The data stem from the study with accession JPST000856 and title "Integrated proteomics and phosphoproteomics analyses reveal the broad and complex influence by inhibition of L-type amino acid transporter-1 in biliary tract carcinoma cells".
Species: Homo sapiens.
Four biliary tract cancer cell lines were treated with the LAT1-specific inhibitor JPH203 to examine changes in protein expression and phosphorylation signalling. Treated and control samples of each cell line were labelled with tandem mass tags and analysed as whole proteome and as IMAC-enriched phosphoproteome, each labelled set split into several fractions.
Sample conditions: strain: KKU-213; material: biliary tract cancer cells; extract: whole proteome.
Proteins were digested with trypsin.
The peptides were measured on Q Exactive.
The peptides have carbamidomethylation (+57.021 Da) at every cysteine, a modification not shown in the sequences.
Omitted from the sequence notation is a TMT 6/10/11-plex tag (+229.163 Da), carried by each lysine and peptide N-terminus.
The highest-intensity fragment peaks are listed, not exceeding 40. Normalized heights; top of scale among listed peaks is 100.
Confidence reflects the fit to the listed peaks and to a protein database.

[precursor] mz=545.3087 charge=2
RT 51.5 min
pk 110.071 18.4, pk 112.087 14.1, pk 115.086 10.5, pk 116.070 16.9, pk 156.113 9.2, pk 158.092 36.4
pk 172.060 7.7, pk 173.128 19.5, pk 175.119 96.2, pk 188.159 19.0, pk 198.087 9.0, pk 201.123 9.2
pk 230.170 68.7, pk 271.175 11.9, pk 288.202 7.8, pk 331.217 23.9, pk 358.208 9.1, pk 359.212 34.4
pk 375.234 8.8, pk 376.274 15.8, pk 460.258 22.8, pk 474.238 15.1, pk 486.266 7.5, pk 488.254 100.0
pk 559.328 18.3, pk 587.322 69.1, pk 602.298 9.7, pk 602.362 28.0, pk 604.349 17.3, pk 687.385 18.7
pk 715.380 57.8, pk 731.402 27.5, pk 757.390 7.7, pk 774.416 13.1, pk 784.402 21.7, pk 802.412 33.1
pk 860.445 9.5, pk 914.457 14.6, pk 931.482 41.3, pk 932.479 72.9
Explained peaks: 175.119 y1 +R, 288.202 y2 +L, 375.234 y3 +S, 602.362 y5 +VQ, 731.402 y6 +E, 359.212 b1 +E, 488.254 b2 +E, 587.322 b3 +V, 715.380 b4 +Q, 802.412 b5 +S, 158.092 y1-NH3, 271.175 y2-NH3, 358.208 y3-NH3, 486.266 y4-NH3, 784.402 b5-H2O, 331.217 a1, 460.258 a2, 559.328 a3, 687.385 a4, 774.416 a5, 173.128 internal-SL-CO, 201.123 internal-SL, 112.087 R-NH3 immonium, 230.170 whole tag
Top hit: EEVQSLR
Certainty: high, 99%
Modifications: only the fixed ones | Elemental formula: C43[13C]4H81N12[15N]O16 | Monoisotopic mass: 1088.6029 Da | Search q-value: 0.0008 | Taxon: Homo sapiens | Neutral mass: 1088.603 Da | Stretches of unproven order: none